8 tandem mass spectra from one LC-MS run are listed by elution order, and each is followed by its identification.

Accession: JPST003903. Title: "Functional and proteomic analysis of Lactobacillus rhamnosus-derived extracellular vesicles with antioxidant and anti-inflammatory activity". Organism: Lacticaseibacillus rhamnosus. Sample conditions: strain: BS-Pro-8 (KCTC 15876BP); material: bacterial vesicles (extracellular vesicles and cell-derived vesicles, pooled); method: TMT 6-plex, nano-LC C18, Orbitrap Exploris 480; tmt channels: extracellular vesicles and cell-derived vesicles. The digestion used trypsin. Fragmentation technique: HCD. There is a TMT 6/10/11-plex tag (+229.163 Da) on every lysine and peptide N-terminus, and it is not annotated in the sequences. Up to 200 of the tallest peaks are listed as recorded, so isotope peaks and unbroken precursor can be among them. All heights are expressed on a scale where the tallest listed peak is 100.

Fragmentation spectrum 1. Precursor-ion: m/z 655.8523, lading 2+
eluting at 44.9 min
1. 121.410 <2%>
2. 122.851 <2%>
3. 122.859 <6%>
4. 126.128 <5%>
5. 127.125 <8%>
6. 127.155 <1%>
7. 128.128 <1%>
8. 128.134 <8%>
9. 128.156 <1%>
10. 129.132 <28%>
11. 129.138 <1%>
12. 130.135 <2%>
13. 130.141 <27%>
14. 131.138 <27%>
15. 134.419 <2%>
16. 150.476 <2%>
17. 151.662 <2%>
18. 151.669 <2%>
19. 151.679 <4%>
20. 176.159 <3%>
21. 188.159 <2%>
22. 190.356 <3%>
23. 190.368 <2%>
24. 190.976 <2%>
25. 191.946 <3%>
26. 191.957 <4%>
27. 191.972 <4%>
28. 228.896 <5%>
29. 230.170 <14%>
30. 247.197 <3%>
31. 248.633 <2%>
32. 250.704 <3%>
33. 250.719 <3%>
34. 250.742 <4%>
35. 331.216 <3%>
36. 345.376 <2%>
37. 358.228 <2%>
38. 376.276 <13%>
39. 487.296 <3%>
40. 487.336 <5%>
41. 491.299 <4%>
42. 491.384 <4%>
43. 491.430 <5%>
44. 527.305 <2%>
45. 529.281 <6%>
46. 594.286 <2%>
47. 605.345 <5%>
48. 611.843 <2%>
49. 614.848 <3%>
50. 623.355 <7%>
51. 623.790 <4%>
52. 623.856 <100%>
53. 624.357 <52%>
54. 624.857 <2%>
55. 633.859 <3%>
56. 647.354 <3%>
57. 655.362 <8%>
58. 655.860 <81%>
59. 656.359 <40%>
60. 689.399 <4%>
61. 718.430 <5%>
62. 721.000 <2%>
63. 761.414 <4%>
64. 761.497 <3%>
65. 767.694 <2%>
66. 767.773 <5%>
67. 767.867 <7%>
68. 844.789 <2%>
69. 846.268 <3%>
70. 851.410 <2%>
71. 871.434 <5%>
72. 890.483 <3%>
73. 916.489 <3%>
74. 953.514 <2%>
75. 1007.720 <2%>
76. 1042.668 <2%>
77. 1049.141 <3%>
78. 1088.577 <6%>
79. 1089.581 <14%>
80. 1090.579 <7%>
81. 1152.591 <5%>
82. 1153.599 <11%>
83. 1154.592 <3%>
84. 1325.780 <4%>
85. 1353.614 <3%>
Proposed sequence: TM[Oxidation]DIGGDK
Probability: 90%
Fragment annotation:
mz,ion
376.276,y1
491.299,y2
605.345,y4
718.430,y5
331.216,b1
916.489,y7-64
529.281,b3-64
871.434,b7-64
623.856,parent-64^2
230.170,whole tag
126.128,tag reporter
127.125,tag reporter
128.128,tag reporter
128.134,tag reporter
129.132,tag reporter
129.138,tag reporter
130.135,tag reporter
130.141,tag reporter
131.138,tag reporter
624.357,parent-64^2+i
624.857,parent-64^2+2i

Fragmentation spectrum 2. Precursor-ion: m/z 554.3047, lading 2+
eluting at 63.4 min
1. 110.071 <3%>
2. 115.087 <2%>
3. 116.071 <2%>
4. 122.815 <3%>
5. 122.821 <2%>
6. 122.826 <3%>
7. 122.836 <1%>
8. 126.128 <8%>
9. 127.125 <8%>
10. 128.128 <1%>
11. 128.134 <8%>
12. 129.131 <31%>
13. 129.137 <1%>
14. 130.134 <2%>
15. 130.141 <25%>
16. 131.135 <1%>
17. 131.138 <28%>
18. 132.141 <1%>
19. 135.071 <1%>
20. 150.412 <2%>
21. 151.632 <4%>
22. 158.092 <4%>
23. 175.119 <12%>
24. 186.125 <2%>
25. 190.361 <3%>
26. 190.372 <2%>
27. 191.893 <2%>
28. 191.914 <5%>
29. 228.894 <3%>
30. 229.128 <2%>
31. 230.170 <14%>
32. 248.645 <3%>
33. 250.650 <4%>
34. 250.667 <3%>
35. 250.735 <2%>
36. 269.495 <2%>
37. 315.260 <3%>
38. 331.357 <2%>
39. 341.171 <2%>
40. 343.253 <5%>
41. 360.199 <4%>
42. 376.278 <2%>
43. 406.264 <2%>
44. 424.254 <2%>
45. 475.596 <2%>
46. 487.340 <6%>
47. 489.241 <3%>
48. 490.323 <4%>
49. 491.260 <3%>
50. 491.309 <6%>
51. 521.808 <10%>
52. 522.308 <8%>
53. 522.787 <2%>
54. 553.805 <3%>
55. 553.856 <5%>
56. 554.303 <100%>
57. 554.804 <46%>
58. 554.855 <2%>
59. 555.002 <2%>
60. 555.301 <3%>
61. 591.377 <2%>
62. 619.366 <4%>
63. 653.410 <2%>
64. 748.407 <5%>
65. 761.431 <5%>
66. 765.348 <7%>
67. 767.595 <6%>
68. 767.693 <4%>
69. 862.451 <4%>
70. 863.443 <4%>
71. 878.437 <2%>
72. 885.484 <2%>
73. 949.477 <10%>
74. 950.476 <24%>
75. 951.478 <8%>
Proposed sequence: IFEENAR
Probability: 99%
Fragment annotation:
mz,ion
175.119,y1
360.199,y3
489.241,y4
765.348,y6
343.253,b1
490.323,b2
619.366,b3
748.407,b4
862.451,b5
158.092,y1-17
229.128,y2-17
315.260,a1
554.303,parent^2
230.170,whole tag
126.128,tag reporter
127.125,tag reporter
128.128,tag reporter
128.134,tag reporter
129.131,tag reporter
129.137,tag reporter
130.134,tag reporter
130.141,tag reporter
131.135,tag reporter
131.138,tag reporter
132.141,tag reporter+i
554.804,parent^2+i
555.301,parent^2+2i

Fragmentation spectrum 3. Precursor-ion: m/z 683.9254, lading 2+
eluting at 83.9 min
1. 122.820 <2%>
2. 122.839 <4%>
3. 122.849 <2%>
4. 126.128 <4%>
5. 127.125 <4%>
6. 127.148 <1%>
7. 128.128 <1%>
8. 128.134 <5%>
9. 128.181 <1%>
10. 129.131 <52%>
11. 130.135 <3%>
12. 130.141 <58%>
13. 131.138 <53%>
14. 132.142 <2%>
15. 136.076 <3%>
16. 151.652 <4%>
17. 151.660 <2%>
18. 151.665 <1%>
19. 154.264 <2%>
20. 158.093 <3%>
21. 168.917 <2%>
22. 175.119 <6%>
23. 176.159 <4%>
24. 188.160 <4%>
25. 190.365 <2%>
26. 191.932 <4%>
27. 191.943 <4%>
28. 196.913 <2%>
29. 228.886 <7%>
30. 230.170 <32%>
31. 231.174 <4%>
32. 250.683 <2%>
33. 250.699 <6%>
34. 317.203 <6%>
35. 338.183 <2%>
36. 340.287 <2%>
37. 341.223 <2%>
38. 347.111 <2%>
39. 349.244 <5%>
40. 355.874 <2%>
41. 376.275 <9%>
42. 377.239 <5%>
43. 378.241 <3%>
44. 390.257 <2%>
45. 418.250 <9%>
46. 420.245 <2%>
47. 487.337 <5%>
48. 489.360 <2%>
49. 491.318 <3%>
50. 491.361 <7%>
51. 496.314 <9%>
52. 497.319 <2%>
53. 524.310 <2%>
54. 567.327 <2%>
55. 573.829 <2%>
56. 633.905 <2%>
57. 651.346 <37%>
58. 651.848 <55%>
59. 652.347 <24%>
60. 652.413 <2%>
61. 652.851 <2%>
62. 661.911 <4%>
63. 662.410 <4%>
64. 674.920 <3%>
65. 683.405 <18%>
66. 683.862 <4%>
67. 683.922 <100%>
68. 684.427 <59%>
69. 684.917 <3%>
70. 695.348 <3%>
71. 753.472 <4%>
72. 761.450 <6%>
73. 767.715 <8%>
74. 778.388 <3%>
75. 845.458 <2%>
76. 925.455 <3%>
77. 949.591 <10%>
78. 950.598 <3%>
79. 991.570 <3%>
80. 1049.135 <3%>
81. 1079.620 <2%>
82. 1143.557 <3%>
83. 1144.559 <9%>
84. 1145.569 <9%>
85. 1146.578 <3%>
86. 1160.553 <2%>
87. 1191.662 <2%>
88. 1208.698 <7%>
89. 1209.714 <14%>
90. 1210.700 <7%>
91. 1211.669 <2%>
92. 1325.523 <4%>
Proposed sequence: STPVTYLK
Probability: 99%
Fragment annotation:
mz,ion
376.275,y1
489.360,y2
753.472,y4
377.239,y4^2
949.591,y6
317.203,b1
418.250,b2
991.570,b7
390.257,a2
674.920,parent-18^2
683.922,parent^2
136.076,imm Y
230.170,whole tag
126.128,tag reporter
127.125,tag reporter
128.128,tag reporter
128.134,tag reporter
129.131,tag reporter
130.135,tag reporter
130.141,tag reporter
131.138,tag reporter
132.142,tag reporter+i
231.174,whole tag+i
684.427,parent^2+i
950.598,y6+i

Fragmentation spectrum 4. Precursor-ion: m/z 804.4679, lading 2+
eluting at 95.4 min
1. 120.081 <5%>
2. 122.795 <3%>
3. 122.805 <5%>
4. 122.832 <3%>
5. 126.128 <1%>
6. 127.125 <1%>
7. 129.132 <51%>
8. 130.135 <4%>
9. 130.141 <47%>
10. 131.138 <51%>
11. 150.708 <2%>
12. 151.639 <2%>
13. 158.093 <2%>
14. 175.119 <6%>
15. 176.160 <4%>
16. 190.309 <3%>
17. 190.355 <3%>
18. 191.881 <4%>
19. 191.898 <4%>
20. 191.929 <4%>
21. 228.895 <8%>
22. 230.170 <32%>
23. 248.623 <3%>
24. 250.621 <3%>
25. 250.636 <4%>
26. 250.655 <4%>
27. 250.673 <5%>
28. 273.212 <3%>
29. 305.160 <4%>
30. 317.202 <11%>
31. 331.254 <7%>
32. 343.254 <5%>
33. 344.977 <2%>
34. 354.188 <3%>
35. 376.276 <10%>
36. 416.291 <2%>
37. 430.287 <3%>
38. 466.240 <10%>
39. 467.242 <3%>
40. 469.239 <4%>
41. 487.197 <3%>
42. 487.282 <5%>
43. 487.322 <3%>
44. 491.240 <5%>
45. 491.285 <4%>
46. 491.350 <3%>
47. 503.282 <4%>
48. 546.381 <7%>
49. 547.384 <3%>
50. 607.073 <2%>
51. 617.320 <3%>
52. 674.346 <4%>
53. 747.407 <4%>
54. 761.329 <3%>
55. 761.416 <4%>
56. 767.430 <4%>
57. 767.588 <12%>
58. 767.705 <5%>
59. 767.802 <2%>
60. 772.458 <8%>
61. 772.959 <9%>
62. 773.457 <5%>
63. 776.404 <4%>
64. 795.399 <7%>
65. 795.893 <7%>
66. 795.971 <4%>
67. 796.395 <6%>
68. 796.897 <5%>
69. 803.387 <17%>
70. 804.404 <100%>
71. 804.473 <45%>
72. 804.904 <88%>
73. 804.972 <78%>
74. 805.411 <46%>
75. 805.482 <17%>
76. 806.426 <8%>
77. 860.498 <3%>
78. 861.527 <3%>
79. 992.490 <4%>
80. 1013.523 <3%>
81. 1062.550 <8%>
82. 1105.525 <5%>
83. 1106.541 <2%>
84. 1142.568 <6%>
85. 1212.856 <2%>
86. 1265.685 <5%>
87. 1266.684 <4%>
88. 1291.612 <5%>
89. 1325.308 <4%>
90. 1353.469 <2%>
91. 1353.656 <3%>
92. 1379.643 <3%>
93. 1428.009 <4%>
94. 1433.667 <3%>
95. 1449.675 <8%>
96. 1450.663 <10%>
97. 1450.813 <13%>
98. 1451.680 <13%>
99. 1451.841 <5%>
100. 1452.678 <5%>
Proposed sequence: ISSTELSDAVK
Probability: 90%
Fragment annotation:
mz,ion
376.276,y1
546.381,y3
861.527,y6
1265.685,y10
343.254,b1
430.287,b2
747.407,b5
860.498,b6
1062.550,b8
487.282,y7-17^2
230.170,whole tag
126.128,tag reporter
127.125,tag reporter
129.132,tag reporter
130.135,tag reporter
130.141,tag reporter
131.138,tag reporter
547.384,y3+i
1266.684,y10+i

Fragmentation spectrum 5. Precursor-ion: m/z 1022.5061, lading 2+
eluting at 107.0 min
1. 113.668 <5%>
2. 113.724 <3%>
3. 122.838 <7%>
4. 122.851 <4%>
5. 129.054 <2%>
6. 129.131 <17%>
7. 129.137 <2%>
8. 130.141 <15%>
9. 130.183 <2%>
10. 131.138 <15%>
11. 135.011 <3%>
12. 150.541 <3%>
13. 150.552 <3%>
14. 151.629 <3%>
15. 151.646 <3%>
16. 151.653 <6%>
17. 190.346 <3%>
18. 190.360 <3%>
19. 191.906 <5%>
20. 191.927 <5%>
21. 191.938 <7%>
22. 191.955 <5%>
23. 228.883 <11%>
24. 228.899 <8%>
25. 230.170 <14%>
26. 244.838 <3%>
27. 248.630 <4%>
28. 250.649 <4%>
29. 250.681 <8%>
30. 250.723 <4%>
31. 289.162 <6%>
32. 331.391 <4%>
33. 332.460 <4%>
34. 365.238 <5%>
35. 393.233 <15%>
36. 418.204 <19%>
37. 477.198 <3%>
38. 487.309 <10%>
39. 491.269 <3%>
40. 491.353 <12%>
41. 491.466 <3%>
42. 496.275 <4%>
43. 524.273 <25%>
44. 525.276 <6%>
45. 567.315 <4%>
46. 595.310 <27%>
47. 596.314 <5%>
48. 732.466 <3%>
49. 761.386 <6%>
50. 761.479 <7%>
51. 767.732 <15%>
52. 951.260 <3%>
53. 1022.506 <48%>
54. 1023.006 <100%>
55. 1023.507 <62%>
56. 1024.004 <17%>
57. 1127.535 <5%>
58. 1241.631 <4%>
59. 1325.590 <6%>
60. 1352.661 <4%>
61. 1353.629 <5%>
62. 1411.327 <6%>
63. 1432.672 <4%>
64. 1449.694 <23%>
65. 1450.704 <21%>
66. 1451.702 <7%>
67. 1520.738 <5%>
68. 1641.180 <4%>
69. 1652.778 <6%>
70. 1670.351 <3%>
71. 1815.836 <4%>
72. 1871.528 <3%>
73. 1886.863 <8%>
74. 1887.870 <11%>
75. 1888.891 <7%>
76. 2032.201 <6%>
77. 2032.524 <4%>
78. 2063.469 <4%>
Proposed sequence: YMAPGTGGYILGTDEGGR
Probability: 90%
Fragment annotation:
mz,ion
289.162,y3
418.204,y4
1449.694,y15
1520.738,y16
393.233,b1
524.273,b2
595.310,b3
1127.535,b9
1432.672,y15-17
365.238,a1
496.275,a2
567.315,a3
1022.506,parent^2
230.170,whole tag
129.131,tag reporter
129.137,tag reporter
130.141,tag reporter
131.138,tag reporter
525.276,b2+i
596.314,b3+i
1023.006,parent^2+i
1023.507,parent^2+2i
1024.004,parent^2+3i
1450.704,y15+i
1451.702,y15+2i

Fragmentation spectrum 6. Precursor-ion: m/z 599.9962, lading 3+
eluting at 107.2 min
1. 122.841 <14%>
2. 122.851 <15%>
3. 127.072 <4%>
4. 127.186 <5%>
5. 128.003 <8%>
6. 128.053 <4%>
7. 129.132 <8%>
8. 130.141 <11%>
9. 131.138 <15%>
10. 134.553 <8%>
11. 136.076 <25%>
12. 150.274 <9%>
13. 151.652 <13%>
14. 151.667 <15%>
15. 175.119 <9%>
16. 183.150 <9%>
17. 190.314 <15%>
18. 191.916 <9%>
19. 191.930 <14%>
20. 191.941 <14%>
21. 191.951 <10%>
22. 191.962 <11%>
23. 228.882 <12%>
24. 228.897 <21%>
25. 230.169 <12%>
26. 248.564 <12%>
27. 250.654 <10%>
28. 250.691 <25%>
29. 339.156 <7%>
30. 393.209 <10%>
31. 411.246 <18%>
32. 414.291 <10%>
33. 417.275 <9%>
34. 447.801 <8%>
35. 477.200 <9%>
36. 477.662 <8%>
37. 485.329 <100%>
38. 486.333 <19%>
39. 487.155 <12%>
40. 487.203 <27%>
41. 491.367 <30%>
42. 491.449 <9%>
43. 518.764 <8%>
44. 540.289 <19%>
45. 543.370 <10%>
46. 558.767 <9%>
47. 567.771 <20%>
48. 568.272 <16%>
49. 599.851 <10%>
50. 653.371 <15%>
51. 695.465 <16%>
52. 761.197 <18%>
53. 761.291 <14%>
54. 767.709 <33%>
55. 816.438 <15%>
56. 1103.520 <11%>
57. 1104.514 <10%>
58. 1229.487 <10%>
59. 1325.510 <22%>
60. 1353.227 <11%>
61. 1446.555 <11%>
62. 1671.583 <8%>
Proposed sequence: ALAPLGDDYLEHVR
Probability: 99%
Fragment annotation:
mz,ion
175.119,y1
411.246,y3
540.289,y4
653.371,y5
816.438,y6
1103.520,y9
414.291,b2
485.329,b3
695.465,b5
136.076,imm Y
230.169,whole tag
129.132,tag reporter
130.141,tag reporter
131.138,tag reporter
486.333,b3+i
1104.514,y9+i

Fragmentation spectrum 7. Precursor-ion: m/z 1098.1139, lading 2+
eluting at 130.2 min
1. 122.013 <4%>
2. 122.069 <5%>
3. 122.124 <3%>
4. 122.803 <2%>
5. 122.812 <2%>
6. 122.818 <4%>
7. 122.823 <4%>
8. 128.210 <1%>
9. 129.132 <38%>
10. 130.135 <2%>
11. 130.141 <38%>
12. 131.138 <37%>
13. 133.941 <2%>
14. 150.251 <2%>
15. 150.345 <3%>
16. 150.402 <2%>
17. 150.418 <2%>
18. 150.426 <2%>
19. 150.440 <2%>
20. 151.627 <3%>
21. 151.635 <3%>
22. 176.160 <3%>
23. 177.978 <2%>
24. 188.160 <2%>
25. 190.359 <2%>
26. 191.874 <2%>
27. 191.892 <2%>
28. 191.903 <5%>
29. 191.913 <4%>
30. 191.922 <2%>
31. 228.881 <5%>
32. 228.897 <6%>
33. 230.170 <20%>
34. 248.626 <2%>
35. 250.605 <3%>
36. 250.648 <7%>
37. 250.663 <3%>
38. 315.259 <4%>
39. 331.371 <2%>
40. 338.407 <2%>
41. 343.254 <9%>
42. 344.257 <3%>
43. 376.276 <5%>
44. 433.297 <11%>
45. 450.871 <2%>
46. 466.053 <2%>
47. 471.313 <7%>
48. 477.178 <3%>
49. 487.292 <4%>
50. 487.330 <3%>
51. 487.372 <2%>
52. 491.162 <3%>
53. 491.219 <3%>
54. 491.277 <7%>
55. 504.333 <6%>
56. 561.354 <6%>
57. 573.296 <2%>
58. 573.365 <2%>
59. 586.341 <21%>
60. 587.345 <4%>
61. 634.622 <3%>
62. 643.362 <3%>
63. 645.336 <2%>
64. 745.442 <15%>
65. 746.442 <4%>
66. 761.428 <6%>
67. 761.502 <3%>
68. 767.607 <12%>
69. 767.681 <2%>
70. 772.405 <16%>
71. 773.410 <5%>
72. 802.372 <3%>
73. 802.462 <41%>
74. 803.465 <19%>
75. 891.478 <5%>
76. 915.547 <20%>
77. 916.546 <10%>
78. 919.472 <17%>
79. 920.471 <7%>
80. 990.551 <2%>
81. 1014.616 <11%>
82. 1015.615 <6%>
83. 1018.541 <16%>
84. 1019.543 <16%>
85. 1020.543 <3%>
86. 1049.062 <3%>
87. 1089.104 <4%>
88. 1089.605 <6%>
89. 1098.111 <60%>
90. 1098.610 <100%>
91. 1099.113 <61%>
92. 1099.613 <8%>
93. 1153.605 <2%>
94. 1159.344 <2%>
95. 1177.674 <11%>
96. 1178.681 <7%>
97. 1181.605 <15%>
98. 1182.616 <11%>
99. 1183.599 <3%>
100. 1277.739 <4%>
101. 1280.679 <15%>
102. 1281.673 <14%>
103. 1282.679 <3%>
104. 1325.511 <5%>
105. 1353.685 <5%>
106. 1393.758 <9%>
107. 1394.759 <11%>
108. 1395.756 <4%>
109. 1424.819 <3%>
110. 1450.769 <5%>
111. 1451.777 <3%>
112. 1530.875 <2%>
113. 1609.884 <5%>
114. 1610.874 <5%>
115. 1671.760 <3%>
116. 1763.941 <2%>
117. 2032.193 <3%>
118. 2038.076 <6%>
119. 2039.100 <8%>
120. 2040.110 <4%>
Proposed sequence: IQDGEFVYVIGPSGAGK
Probability: 99%
Fragment annotation:
mz,ion
376.276,y1
433.297,y2
504.333,y3
561.354,y4
745.442,y6
802.462,y7
915.547,y8
1014.616,y9
1177.674,y10
1609.884,y14
343.254,b1
471.313,b2
586.341,b3
643.362,b4
772.405,b5
919.472,b6
1018.541,b7
1181.605,b8
1280.679,b9
1393.758,b10
1450.769,b11
315.259,a1
891.478,a6
990.551,a7
1153.605,a8
1089.104,parent-18^2
1089.605,parent-17^2
1098.111,parent^2
230.170,whole tag
129.132,tag reporter
130.135,tag reporter
130.141,tag reporter
131.138,tag reporter
344.257,b1+i
587.345,b3+i
746.442,y6+i
773.410,b5+i
803.465,y7+i
916.546,y8+i
920.471,b6+i
1015.615,y9+i
1019.543,b7+i
1020.543,b7+2i
1098.610,parent^2+i
1099.113,parent^2+2i
1099.613,parent^2+3i
1178.681,y10+i
1182.616,b8+i
1281.673,b9+i
1282.679,b9+2i
1394.759,b10+i
1395.756,b10+2i
1451.777,b11+i
1610.874,y14+i

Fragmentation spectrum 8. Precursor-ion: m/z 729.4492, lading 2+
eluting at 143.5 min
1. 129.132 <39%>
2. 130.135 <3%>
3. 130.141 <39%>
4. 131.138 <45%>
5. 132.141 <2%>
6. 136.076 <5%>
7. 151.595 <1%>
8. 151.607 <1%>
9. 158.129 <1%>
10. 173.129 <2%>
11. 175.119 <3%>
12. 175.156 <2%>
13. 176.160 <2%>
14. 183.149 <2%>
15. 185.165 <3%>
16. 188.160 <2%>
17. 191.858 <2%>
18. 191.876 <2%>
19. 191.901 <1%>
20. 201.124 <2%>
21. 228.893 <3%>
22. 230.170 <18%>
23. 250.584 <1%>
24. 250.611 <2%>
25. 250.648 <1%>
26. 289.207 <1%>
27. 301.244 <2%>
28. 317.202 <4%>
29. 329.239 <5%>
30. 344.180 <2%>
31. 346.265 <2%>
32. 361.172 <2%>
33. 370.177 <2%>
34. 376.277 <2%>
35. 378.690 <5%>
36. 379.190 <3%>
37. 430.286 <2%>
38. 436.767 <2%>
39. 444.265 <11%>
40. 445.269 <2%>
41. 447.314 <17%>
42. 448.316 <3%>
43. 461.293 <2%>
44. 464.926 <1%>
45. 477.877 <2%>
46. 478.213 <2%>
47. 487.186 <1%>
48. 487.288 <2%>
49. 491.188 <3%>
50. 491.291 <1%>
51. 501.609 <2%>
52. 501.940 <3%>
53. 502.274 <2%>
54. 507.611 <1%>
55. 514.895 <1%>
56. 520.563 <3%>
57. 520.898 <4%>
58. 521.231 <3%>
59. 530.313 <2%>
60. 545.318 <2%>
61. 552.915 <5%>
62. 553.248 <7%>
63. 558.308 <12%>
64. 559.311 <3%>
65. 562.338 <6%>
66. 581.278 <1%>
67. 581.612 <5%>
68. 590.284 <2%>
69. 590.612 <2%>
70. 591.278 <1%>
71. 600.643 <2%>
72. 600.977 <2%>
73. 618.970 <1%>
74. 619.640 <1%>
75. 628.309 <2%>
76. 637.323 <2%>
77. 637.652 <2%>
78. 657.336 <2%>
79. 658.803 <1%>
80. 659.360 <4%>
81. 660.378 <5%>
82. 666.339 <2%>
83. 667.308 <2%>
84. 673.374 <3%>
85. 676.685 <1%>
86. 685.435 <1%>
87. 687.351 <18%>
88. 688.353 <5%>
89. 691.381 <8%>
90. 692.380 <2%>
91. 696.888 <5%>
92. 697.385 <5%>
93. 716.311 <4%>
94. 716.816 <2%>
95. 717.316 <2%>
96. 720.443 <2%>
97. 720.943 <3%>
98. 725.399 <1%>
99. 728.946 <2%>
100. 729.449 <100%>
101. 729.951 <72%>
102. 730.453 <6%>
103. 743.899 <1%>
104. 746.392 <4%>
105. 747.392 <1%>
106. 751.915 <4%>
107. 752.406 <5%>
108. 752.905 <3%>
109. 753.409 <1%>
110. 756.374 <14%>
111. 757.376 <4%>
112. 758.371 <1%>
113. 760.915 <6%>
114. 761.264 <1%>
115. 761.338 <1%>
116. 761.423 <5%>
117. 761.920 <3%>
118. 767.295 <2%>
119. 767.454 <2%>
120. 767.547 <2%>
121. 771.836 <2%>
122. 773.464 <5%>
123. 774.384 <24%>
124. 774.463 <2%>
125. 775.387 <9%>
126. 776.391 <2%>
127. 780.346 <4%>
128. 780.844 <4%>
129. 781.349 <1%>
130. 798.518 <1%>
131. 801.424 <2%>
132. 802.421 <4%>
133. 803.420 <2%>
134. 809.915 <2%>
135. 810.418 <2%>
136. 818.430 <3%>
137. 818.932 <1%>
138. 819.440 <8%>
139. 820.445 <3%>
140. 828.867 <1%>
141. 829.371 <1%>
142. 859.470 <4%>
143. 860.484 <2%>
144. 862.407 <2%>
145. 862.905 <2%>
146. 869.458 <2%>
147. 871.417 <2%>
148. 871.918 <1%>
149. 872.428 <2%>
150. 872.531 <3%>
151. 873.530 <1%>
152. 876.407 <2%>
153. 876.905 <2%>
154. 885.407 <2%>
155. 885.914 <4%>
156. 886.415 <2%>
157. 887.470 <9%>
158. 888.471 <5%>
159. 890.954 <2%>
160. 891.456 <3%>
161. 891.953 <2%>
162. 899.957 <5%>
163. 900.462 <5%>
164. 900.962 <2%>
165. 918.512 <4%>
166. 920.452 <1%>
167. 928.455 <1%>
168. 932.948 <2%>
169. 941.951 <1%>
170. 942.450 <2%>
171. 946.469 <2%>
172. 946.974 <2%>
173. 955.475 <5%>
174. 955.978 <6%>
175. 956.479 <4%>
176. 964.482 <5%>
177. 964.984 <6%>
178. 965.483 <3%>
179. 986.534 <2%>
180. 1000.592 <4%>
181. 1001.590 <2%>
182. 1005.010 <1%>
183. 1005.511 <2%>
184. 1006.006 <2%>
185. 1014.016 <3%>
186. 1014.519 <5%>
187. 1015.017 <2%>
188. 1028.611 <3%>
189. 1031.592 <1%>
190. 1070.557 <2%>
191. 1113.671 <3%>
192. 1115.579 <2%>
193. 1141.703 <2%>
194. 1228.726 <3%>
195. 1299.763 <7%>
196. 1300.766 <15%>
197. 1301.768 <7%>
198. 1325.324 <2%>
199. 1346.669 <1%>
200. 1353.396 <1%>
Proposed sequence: SLTEIVQIIGR
Probability: 90%
Fragment annotation:
mz,ion
175.119,y1
685.435,y6
798.518,y7
1028.611,y9
1141.703,y10
317.202,b1
430.286,b2
660.378,b4
773.464,b5
872.531,b6
1000.592,b7
1113.671,b8
289.207,a1
720.443,parent-18^2
720.943,parent-17^2
729.449,parent^2
230.170,whole tag
129.132,tag reporter
130.135,tag reporter
130.141,tag reporter
131.138,tag reporter
132.141,tag reporter+i
729.951,parent^2+i
730.453,parent^2+2i
774.463,b5+i
873.530,b6+i
1001.590,b7+i